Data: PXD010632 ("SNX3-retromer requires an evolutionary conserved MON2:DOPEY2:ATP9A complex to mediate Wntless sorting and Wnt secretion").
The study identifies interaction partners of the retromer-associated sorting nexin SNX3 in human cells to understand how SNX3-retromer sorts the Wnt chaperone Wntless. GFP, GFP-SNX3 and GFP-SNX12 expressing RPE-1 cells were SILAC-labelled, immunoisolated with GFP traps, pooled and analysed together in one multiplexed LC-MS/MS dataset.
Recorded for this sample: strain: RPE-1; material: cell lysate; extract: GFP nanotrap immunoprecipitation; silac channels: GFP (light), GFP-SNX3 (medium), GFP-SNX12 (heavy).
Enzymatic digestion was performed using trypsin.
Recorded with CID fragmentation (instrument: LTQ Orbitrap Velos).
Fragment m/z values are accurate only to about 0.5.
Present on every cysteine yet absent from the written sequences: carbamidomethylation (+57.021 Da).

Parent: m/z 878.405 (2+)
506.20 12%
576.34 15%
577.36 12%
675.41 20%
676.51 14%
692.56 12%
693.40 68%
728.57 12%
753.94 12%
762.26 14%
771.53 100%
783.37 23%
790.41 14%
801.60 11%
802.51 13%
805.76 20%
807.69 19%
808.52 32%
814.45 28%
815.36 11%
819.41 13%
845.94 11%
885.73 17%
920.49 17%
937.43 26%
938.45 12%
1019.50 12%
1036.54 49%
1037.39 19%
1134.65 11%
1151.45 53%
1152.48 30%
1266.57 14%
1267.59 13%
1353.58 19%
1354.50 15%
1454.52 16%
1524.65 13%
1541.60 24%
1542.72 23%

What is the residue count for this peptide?
Residue count: 15.

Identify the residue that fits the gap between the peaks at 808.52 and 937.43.
That is a gap of 128.91, so it matches glutamate (E) (residue mass 129.04).

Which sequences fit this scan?
TLSTSDDVEDR(+10.01)ENEK(+8.01) [99%]

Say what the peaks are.
y9²⁺ = 576.34, y5-H2O = 675.41, y5 = 693.40, y13²⁺ = 771.53, y6-H2O = 790.41, y6 = 808.52, b8 = 819.41, y7-NH3 or a9 = 920.49, y7 = 937.43, y7+i = 938.45, y8-NH3 = 1019.50, y8 = 1036.54, y8+i = 1037.39, y9 = 1151.45, y9+i = 1152.48, y10 = 1266.57, y10+i = 1267.59, y11 = 1353.58, y11+i = 1354.50, y12 or b13-H2O = 1454.52, y13-NH3 = 1524.65, y13 = 1541.60, y13+i = 1542.72

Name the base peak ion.
The identity of the m/z 771.53 peak is y13²⁺: the last 13 residues (STSDDVEDRENEK), charge 2+.

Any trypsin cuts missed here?
No, none.

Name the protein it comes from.
Exocyst complex component 4 (EXOC4, Q96A65), residues 30 to 44.

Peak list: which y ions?
y5, y6, y7, y8, y9, y10, y11 and y13.